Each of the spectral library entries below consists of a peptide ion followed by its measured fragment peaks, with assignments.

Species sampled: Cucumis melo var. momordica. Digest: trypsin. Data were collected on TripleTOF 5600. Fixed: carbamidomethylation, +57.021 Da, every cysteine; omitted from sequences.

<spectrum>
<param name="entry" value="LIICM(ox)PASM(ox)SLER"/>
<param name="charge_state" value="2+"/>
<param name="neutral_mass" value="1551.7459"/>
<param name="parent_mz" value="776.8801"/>
<peak_list>
  <pt moz="120.063" intensity="18"/>
  <pt moz="129.103" intensity="5"/>
  <pt moz="133.039" intensity="5"/>
  <pt moz="136.077" intensity="14"/>
  <pt moz="175.115" intensity="5" ion="y1"/>
  <pt moz="199.180" intensity="25" ion="a2"/>
  <pt moz="223.110" intensity="5"/>
  <pt moz="227.178" intensity="20" ion="b2"/>
  <pt moz="242.147" intensity="5"/>
  <pt moz="274.116" intensity="6"/>
  <pt moz="276.059" intensity="5"/>
  <pt moz="278.109" intensity="5"/>
  <pt moz="304.161" intensity="5" ion="y2"/>
  <pt moz="308.074" intensity="11"/>
  <pt moz="329.154" intensity="5"/>
  <pt moz="357.133" intensity="7"/>
  <pt moz="380.141" intensity="15"/>
  <pt moz="421.155" intensity="8" ion="internal ICM(ox)"/>
  <pt moz="469.238" intensity="7"/>
  <pt moz="500.278" intensity="11" ion="b4"/>
  <pt moz="534.235" intensity="12" ion="internal IICM(ox)"/>
  <pt moz="605.251" intensity="7"/>
  <pt moz="634.288" intensity="7" ion="y5-NH3"/>
  <pt moz="647.315" intensity="7" ion="b5"/>
  <pt moz="659.273" intensity="7"/>
  <pt moz="738.333" intensity="12" ion="y6"/>
  <pt moz="842.432" intensity="29" ion="y8-CH4SO"/>
  <pt moz="881.369" intensity="6"/>
  <pt moz="898.443" intensity="17"/>
  <pt moz="906.435" intensity="100" ion="y8"/>
  <pt moz="1053.464" intensity="34" ion="y9"/>
  <pt moz="1054.455" intensity="11"/>
  <pt moz="1060.528" intensity="7"/>
  <pt moz="1149.498" intensity="25" ion="y10-CH4SO"/>
  <pt moz="1213.504" intensity="41" ion="y10"/>
  <pt moz="1213.515" intensity="14"/>
  <pt moz="1262.616" intensity="7"/>
  <pt moz="1286.620" intensity="9"/>
  <pt moz="1326.577" intensity="21" ion="y11"/>
  <pt moz="1488.767" intensity="9"/>
</peak_list>
</spectrum>
Certainty: 99%

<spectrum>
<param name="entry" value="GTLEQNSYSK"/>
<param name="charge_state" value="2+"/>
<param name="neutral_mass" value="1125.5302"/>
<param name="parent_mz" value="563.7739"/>
<peak_list>
  <pt moz="110.074" intensity="15"/>
  <pt moz="113.071" intensity="11"/>
  <pt moz="120.079" intensity="8"/>
  <pt moz="129.079" intensity="11"/>
  <pt moz="136.074" intensity="38" ion="immonium Y"/>
  <pt moz="159.083" intensity="11"/>
  <pt moz="173.131" intensity="8"/>
  <pt moz="184.071" intensity="11"/>
  <pt moz="200.120" intensity="8"/>
  <pt moz="239.142" intensity="8"/>
  <pt moz="243.133" intensity="23" ion="internal LE"/>
  <pt moz="254.150" intensity="32" ion="b3-H2O"/>
  <pt moz="272.173" intensity="11"/>
  <pt moz="373.201" intensity="11"/>
  <pt moz="397.214" intensity="11" ion="y3"/>
  <pt moz="428.819" intensity="11"/>
  <pt moz="441.844" intensity="46"/>
  <pt moz="481.792" intensity="17"/>
  <pt moz="484.242" intensity="20" ion="y4"/>
  <pt moz="487.758" intensity="11"/>
  <pt moz="505.746" intensity="15"/>
  <pt moz="538.236" intensity="11"/>
  <pt moz="555.810" intensity="15"/>
  <pt moz="571.263" intensity="21"/>
  <pt moz="598.284" intensity="46" ion="y5"/>
  <pt moz="643.305" intensity="15" ion="b6"/>
  <pt moz="686.260" intensity="11"/>
  <pt moz="709.326" intensity="34" ion="y6-NH3"/>
  <pt moz="726.337" intensity="66" ion="y6"/>
  <pt moz="764.312" intensity="8"/>
  <pt moz="765.253" intensity="8"/>
  <pt moz="766.282" intensity="8"/>
  <pt moz="837.384" intensity="19" ion="y7-H2O"/>
  <pt moz="855.389" intensity="100" ion="y7"/>
  <pt moz="857.342" intensity="8"/>
  <pt moz="873.385" intensity="8"/>
  <pt moz="893.403" intensity="8" ion="b8"/>
  <pt moz="894.364" intensity="8"/>
  <pt moz="968.478" intensity="19" ion="y8"/>
  <pt moz="969.490" intensity="27"/>
</peak_list>
</spectrum>
Certainty: 99%